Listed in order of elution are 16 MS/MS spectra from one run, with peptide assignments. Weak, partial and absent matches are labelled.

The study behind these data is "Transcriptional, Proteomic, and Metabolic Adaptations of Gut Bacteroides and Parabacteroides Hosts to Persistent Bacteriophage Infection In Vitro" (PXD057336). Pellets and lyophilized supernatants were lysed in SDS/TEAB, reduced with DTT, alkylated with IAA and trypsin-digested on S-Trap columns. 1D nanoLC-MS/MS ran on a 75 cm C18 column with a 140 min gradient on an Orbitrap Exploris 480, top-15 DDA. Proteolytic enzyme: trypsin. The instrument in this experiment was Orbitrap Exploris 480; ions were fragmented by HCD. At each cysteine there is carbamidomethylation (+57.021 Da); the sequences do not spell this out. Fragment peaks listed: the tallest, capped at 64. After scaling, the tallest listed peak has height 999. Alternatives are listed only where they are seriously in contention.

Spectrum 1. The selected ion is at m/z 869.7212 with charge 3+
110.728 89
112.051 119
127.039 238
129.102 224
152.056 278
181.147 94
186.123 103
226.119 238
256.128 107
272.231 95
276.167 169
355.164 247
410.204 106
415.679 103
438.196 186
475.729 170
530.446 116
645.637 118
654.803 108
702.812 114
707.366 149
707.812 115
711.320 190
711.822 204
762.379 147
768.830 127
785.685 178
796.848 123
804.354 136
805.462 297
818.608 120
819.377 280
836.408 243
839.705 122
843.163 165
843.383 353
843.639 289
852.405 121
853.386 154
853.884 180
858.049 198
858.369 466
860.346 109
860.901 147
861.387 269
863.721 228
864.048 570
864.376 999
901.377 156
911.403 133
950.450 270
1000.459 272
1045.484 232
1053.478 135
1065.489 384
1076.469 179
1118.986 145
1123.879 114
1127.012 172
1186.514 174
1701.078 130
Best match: N(-nh3)GVTTSDKDVADNNQDNEDTSKTR (70%)
Fragment annotation: a3+ = 226.119, y2+ = 276.167, b4+ = 355.164, y7-NH3++ = 410.204, b5-H2O+ = 438.196, y8++ = 475.729, y12-NH3++ = 702.812, y6+ = 707.366, b14++ = 707.812, y12++ = 711.320, y12++ isotope = 711.822, y13++ = 768.830, y14++ = 804.354, y7-NH3+ = 819.377, y7+ = 836.408, y15++ = 853.884, p-H2O+++ = 863.721, p-NH3+++ = 864.048, p-NH3+++ isotope = 864.376, b9+ = 901.377, y16++ = 911.403, y8+ = 950.450, b10+ = 1000.459, b11-H2O+ = 1053.478, y9+ = 1065.489, y19++ = 1076.469, y20++ = 1127.012, b12+ = 1186.514

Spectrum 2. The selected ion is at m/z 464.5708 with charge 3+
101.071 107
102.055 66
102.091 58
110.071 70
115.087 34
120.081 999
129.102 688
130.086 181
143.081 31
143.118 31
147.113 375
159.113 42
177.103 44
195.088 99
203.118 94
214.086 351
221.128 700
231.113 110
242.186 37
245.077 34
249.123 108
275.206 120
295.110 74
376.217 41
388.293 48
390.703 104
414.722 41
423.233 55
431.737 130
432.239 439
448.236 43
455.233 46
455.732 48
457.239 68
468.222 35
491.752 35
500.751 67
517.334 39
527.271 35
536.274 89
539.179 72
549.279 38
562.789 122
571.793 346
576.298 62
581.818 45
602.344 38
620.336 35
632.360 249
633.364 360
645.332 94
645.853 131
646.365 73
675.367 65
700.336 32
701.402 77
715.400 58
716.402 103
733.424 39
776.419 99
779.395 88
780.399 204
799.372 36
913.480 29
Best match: TFAASHTVAETQK with an M+1 precursor (99%)
Fragment annotation: imm(Q) = 101.071, imm(E) = 102.055, imm(H) = 110.071, int AA-CO = 115.087, imm(F) = 120.081, y1-H2O+ = 129.102, y1-NH3+ = 130.086, int AA = 143.081, y1+ = 147.113, a2+ = 221.128, b2-H2O+ = 231.113, b2+ = 249.123, y3+ = 376.217, y8-H2O++ = 448.236, y8++ = 457.239, y9-H2O++ = 491.752, y9++ = 500.751, y10-H2O++ = 527.271, y10++ = 536.274, y11-H2O++ = 562.789, y11++ = 571.793, y5+ = 576.298, y12++ = 645.332, y6+ = 675.367, y7+ = 776.419, y8+ = 913.480

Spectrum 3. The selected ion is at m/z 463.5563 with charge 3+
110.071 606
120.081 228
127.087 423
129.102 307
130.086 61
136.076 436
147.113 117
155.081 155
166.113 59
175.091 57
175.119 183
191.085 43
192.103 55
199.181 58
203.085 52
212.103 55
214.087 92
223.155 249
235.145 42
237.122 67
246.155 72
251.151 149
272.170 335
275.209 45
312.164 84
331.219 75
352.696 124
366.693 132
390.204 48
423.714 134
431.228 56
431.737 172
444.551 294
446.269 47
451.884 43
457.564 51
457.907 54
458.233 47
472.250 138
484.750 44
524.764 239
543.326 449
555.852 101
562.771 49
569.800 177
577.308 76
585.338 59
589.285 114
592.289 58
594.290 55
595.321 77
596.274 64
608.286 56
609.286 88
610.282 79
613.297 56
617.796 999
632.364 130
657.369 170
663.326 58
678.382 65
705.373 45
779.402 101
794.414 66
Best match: YTETDGHLPEAR (75%); GPGETQLEMDRR (10%)
Another sequence also explains some of the peaks.
Fragment annotation, taking the likeliest candidate: imm(H) = 110.071, imm(Y) = 136.076, y1+ = 175.119, a2+ = 237.122, y2+ = 246.155, y6-H2O++ = 352.696, y7++ = 390.204, y4+ = 472.250, y10++ = 562.771, y5+ = 585.338, y11++ = 613.297, y6-NH3+ = 705.373, y7+ = 779.402

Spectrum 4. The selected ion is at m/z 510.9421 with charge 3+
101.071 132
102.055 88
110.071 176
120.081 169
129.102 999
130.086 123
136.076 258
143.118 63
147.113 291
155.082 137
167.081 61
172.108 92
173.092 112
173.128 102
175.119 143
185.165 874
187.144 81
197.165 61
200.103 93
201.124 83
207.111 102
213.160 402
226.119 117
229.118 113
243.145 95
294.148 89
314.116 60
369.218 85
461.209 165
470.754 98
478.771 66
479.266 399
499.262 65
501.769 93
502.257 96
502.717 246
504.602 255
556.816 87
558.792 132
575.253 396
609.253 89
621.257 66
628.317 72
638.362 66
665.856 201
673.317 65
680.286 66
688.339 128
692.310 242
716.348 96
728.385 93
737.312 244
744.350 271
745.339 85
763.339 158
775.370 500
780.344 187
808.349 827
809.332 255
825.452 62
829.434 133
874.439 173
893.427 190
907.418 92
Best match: QATINKVSINGNDR with an M+1 precursor (99%)
Fragment annotation: a1+ = 101.071, a2+ = 172.108, y1+ = 175.119, b2+ = 200.103, b7-H2O++ = 369.218, y4+ = 461.209, y9++ = 501.769, p-H2O+++ = 504.602, y10++ = 558.792, y5+ = 575.253, b6-H2O+ = 638.362, y12++ = 665.856, y6+ = 688.339, y7+ = 775.370, b8-NH3+ = 825.452, y8+ = 874.439

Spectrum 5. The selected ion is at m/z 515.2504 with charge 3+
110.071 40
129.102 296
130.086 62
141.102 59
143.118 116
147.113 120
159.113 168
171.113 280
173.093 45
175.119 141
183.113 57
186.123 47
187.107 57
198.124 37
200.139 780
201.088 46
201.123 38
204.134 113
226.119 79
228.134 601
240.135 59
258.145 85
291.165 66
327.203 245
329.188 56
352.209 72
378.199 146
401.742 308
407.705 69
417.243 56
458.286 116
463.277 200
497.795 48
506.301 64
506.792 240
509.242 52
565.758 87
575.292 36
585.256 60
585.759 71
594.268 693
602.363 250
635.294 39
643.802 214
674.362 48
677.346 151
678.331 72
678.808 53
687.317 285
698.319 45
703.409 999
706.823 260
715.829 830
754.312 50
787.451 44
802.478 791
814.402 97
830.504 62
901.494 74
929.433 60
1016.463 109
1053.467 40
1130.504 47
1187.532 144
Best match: IGSVGNSDHGLESSGK (99%)
Fragment annotation: imm(H) = 110.071, y1-H2O+ = 129.102, y1-NH3+ = 130.086, a2+ = 143.118, y1+ = 147.113, b2+ = 171.113, y2-H2O+ = 186.123, y2-NH3+ = 187.107, y2+ = 204.134, b3-H2O+ = 240.135, b3+ = 258.145, y3+ = 291.165, y4+ = 378.199, y8++ = 407.705, p-H2O+++ = 509.242, y11++ = 565.758, y12-H2O++ = 585.256, y12-NH3++ = 585.759, y12++ = 594.268, y13-NH3++ = 635.294, y13++ = 643.802, y7+ = 677.346, y14-NH3++ = 678.808, y14++ = 687.317, y15-H2O++ = 706.823, y15++ = 715.829, y8+ = 814.402, y9+ = 929.433, y10+ = 1016.463, y11+ = 1130.504, y12+ = 1187.532

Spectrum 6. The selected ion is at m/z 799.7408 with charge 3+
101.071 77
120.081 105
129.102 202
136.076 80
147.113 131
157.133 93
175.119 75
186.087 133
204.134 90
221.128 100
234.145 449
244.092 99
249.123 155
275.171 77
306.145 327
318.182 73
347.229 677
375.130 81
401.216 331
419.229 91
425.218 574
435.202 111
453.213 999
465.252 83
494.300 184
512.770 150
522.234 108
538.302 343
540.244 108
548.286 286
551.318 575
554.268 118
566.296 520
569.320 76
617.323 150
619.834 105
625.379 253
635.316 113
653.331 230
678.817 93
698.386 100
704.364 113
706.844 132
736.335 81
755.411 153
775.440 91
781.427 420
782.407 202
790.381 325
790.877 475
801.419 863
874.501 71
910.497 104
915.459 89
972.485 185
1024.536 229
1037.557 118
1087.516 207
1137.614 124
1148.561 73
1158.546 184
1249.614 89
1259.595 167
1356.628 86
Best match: ALQGRVPGMNITADGNPSGNATVR with an M+1 precursor (90%)
Fragment annotation: imm(Q) = 101.071, a2+ = 157.133, y1+ = 175.119, int ADG = 244.092, y8++ = 401.216, b10++ = 512.770, b11++ = 569.320, b12++ = 619.834, b6+ = 625.379, y7+ = 704.364, y8+ = 801.419, b9+ = 910.497, y9+ = 915.459, y10+ = 972.485, b10+ = 1024.536, y11+ = 1087.516, b11+ = 1137.614, y12+ = 1158.546, y13+ = 1259.595

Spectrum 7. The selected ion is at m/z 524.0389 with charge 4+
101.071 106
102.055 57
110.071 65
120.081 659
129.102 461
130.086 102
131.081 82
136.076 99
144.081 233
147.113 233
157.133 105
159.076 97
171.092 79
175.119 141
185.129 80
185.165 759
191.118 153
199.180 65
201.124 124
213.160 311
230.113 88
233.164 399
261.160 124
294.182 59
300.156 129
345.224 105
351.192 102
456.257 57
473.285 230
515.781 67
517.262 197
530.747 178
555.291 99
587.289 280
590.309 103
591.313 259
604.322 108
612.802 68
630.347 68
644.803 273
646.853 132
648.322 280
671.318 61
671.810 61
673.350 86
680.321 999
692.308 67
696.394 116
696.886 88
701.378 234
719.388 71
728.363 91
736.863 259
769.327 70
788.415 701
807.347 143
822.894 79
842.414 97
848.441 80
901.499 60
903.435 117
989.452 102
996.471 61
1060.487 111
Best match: SAAIQEATKHAALVPMQVAR with an M+1 precursor (90%)
Fragment annotation: imm(Q) = 101.071, imm(E) = 102.055, imm(H) = 110.071, a2+ = 131.081, b2+ = 159.076, y1+ = 175.119, b3+ = 230.113, y3+ = 345.224, y6++ = 351.192, y4-NH3+ = 456.257, y4+ = 473.285, b12++ = 590.309, y5+ = 604.322, b13++ = 646.853, y6+ = 701.378

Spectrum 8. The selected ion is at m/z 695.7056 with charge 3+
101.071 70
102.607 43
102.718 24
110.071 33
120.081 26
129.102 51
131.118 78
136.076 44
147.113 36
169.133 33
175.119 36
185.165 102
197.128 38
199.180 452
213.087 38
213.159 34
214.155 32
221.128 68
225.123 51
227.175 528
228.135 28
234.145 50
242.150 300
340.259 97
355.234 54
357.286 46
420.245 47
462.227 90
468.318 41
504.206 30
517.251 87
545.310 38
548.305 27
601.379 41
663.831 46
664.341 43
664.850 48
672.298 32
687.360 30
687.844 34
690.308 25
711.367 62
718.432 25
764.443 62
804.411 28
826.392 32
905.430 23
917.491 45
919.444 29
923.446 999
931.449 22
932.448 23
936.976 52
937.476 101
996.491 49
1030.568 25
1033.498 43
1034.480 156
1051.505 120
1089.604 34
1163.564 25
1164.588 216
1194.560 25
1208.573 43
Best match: VINLD(-h2o)KDSEPDIYNAIKR (15%); VINLDKD(-h2o)SEPDIYNAIKR (15%); VINLDKDSE(-h2o)PDIYNAIKR (5%); VINLDKDS(-h2o)EPDIYNAIKR (5%)
Positional isomers that this scan does not fully resolve.
Fragment annotation, taking the likeliest candidate: imm(Y) = 136.076, y1+ = 175.119, a2+ = 185.165, b2+ = 213.159, y9++ = 545.310, y5+ = 601.379, y6+ = 764.443, b15-H2O++ = 826.392, y16++ = 936.976, y16++ isotope = 937.476, b9+ = 996.491, y9+ = 1089.604, b11+ = 1208.573

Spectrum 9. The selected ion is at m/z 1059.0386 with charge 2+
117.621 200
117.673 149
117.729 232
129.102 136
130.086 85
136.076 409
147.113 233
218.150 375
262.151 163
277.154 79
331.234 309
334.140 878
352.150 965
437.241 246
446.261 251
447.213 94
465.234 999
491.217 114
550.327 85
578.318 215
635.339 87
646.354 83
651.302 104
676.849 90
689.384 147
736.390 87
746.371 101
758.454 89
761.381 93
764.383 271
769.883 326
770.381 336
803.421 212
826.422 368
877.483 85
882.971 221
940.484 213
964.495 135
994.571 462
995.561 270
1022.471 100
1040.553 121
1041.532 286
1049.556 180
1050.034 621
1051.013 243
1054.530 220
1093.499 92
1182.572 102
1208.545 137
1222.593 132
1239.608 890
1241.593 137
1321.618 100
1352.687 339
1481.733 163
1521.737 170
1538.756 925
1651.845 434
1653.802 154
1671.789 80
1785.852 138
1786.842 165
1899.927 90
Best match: STYIIGEIGQNHNGSVDIAK with an M+1 precursor (99%)
Fragment annotation: y1-H2O+ = 129.102, y1-NH3+ = 130.086, imm(Y) = 136.076, y1+ = 147.113, y2+ = 218.150, int YI = 277.154, y3+ = 331.234, b3-H2O+ = 334.140, b3+ = 352.150, a4+ = 437.241, y4+ = 446.261, b4+ = 465.234, a5+ = 550.327, b5+ = 578.318, b6+ = 635.339, y13++ = 676.849, y7+ = 689.384, a7+ = 736.390, b7-H2O+ = 746.371, b7+ = 764.383, y15++ = 769.883, y15++ isotope = 770.381, y8+ = 803.421, y16++ = 826.422, y17++ = 882.971, y9+ = 940.484, y18++ = 964.495, y10+ = 1054.530, y12+ = 1239.608, y13+ = 1352.687, y14+ = 1481.733, y15-NH3+ = 1521.737, y15+ = 1538.756, y16+ = 1651.845, b17+ = 1785.852, b17+ isotope = 1786.842

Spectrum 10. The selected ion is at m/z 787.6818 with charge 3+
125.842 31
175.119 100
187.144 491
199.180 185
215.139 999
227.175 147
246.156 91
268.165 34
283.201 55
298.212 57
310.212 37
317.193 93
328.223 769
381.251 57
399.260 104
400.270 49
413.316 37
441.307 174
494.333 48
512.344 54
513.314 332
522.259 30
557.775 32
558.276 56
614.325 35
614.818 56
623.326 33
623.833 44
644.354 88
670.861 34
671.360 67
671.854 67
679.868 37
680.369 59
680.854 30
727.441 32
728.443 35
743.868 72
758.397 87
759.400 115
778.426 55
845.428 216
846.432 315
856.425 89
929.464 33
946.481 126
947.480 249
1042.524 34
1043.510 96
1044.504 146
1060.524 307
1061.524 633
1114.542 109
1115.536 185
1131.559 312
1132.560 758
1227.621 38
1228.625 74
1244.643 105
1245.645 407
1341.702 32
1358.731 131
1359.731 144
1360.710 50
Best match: DGNSCDPQPGEMEALLDNRNK with an M+1 precursor (45%)
Fragment annotation: y13++ = 743.868, y6+ = 759.400, y15++ = 856.425

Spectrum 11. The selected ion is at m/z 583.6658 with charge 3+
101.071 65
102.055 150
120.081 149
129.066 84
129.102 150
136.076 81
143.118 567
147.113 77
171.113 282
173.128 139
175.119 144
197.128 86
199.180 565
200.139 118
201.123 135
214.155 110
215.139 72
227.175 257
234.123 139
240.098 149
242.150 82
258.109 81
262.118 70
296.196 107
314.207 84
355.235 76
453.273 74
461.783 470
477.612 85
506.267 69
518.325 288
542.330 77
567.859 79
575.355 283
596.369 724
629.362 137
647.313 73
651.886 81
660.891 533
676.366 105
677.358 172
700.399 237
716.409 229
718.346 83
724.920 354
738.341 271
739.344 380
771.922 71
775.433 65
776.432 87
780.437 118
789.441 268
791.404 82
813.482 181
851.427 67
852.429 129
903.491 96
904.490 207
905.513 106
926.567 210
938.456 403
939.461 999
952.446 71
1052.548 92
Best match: GLEQEGVLPGPLNLRR with an M+1 precursor (99%)
Fragment annotation: imm(Q) = 101.071, imm(E) = 102.055, a2+ = 143.118, b2+ = 171.113, y1+ = 175.119, y8-NH3++ = 453.273, y8++ = 461.783, y9++ = 518.325, y10++ = 567.859, y11++ = 596.369, y12-H2O++ = 651.886, y12++ = 660.891, y13-NH3++ = 716.409, y13++ = 724.920, y14-H2O++ = 780.437, y14++ = 789.441

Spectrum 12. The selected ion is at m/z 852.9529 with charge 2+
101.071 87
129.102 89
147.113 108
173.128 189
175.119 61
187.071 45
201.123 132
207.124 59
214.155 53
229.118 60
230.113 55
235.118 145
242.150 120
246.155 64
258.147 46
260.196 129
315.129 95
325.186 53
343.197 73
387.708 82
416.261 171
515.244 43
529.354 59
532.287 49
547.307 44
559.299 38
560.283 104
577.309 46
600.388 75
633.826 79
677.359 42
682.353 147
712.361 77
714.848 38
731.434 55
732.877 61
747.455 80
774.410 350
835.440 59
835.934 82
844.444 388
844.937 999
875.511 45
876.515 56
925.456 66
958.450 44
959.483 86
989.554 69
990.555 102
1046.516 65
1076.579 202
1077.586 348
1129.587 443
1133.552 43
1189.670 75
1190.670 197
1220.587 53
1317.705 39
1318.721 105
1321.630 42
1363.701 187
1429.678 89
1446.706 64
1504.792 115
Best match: TVGEQLSN(deam)QFAIGLAR (90%)
Fragment annotation: imm(Q) = 101.071, a2+ = 173.128, y1+ = 175.119, b2+ = 201.123, int AIG = 242.150, y2+ = 246.155, b3+ = 258.147, int GEQ = 315.129, y4+ = 416.261, b5+ = 515.244, y5+ = 529.354, y6+ = 600.388, y7+ = 747.455, p-NH3++ = 844.444, y8+ = 875.511, b9+ = 958.450, y9+ = 990.555, y10+ = 1077.586, y11+ = 1190.670, y12+ = 1318.721, y14+ = 1504.792

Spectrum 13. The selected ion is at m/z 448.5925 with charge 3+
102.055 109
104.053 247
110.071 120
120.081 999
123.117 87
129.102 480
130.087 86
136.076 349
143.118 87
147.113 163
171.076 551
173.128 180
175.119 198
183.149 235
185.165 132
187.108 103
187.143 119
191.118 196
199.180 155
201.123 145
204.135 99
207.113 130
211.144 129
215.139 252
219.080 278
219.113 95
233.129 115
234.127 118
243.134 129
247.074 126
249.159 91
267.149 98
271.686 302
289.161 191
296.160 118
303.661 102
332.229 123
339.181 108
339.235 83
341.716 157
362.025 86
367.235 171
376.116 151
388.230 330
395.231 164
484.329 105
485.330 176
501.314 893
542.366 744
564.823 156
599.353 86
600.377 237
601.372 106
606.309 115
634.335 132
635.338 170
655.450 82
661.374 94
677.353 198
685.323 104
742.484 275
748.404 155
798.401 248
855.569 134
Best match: N(deam)MEIISIPLKGK (98%)
Fragment annotation: imm(E) = 102.055, imm(M) = 104.053, y1-H2O+ = 129.102, y1-NH3+ = 130.087, y1+ = 147.113, y2-NH3+ = 187.108, y2+ = 204.135, a2+ = 219.080, b2+ = 247.074, y5++ = 271.686, y3+ = 332.229, b3+ = 376.116, y5+ = 542.366, y6+ = 655.450, y7+ = 742.484, y8+ = 855.569

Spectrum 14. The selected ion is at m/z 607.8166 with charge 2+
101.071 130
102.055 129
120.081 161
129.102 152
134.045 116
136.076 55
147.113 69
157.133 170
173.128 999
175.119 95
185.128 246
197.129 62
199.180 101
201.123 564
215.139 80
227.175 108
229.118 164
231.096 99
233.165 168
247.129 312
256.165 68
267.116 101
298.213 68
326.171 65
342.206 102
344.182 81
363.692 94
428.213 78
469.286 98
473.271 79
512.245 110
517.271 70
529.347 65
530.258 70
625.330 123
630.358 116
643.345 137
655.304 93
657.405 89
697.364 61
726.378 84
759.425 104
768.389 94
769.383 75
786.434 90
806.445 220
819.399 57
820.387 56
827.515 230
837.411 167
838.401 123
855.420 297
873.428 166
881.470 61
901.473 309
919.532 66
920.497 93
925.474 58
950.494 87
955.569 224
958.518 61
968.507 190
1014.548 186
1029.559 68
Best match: TVGSGQIT(-h2o)EILD (65%); TVGSGQITE(-h2o)ILD (20%)
Positional isomers that this scan does not fully resolve.
Fragment annotation, taking the likeliest candidate: imm(Q) = 101.071, imm(E) = 102.055, y1+ = 134.045, a2+ = 173.128, int IT(-h2o) = 197.129, int IL-CO = 199.180, b2+ = 201.123, int IL = 227.175, y2-H2O+ = 229.118, y2+ = 247.129, int IT(-h2o)E = 326.171, y3-H2O+ = 342.206, b6-H2O+ = 512.245, b6+ = 530.258, b7-H2O+ = 625.330, b7+ = 643.345, b8+ = 726.378, b9-H2O+ = 837.411, b9-NH3+ = 838.401, b9+ = 855.420, b10-H2O+ = 950.494, b10+ = 968.507

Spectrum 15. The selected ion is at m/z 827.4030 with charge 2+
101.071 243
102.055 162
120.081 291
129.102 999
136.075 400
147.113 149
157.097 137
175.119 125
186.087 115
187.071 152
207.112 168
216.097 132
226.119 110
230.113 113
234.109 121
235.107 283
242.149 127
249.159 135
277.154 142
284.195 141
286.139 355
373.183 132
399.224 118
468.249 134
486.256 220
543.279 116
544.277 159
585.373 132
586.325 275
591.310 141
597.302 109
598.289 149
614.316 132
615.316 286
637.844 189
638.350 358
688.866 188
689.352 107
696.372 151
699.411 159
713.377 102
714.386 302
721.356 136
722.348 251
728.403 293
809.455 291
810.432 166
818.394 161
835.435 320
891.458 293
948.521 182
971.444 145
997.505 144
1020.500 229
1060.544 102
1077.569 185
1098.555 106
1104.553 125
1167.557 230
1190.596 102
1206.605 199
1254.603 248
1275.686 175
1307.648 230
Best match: VGELSFEGLELM(ox)NAK with an M+1 precursor (75%)
Fragment annotation: imm(E) = 102.055, imm(F) = 120.081, a2+ = 129.102, y1+ = 147.113, b2+ = 157.097, b3+ = 286.139, b4+ = 399.224, b5-H2O+ = 468.249, b5+ = 486.256, b6-H2O+ = 615.316, y6+ = 721.356, p-NH3++ = 818.394, y8+ = 891.458, y9+ = 1020.500, y11-CH4SO+ = 1190.596, y11+ = 1254.603

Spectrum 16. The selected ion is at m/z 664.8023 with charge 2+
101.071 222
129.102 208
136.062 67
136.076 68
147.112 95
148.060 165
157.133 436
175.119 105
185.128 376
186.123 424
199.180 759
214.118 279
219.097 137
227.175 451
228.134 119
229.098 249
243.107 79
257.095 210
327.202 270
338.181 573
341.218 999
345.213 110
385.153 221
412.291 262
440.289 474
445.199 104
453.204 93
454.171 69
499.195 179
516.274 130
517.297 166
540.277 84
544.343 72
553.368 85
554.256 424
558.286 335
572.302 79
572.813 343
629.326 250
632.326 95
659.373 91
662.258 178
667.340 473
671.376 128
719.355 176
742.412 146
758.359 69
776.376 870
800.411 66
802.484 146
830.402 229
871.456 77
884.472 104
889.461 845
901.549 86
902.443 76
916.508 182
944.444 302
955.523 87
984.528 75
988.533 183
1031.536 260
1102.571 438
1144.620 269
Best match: CLQ(-nh3)NYITDYR (55%)
Fragment annotation: imm(Y) = 136.076, y1+ = 175.119, y2+ = 338.181, b3+ = 385.153, y3+ = 453.204, b4+ = 499.195, y4+ = 554.256, b5+ = 662.258, y5+ = 667.340, y6+ = 830.402, y7+ = 944.444